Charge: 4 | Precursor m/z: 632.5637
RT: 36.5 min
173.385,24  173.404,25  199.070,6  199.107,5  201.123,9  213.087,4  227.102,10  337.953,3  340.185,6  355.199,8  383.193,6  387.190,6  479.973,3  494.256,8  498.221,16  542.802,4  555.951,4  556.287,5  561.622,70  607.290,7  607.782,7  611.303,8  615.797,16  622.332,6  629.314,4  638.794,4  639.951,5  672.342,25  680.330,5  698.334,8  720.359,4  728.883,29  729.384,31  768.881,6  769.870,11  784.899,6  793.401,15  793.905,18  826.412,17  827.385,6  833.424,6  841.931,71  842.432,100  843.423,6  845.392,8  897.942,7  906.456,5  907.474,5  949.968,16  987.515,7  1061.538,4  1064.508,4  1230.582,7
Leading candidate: ETGLDLSEPELIQDLHDGDRFK (confidence 90%)
Formula: C109H171N29O40; Theoretical neutral mass: 2526.2238 Da; Intensity explained: 77%; Backbone bonds with an ion: 9 of 21; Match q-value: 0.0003; From protein: Putative metallo-hydrolase (FEAC_23150, A0A0D8FUJ2); Position in protein: 101-122; Species: Ferrimicrobium acidiphilum; Observed mass: 2526.226 Da; Order taken from the database: E1-L6, Q13-D14, L15-D17, G18-K22
Fragment annotation: 199.11 [int EP-CO] | 201.12 [int LS] | 213.09 [b2-H2O] | 227.10 [int EP] | 340.19 [int PEL] | 383.19 [b4-H2O] | 387.19 [int TGLD] | 494.26 [y8(2+)] | 498.22 [b5-H2O] | 561.62 [y14(3+)] | 607.29 [y10-NH3(2+)] | 611.30 [b6-H2O] | 615.80 [y10(2+)] | 622.33 [y5] | 629.31 [b6] | 672.34 [y11(2+)] | 698.33 [b7-H2O] | 728.88 [y12(2+)] | 729.38 [y12(2+) isotope] | 784.90 [y13-NH3(2+)] | 793.40 [y13(2+)] | 793.91 [y13(2+) isotope] | 827.39 [b8-H2O] | 833.42 [y14-NH3(2+)] | 841.93 [y14(2+)] | 842.43 [y14(2+) isotope] | 845.39 [b8] | 897.94 [y15-NH3(2+)] | 906.46 [y15(2+)] | 949.97 [y16(2+)] | 1230.58 [y10]

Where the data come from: Organism(s): Ferrimicrobium acidiphilum DSM 19497. The sample: run type: fraction series; strain: DSM 19497; material: cells; fraction: basic reverse phase fraction 07. For digestion, trypsin was used. Tandem mass spectra were obtained on Orbitrap Fusion by means of HCD fragmentation.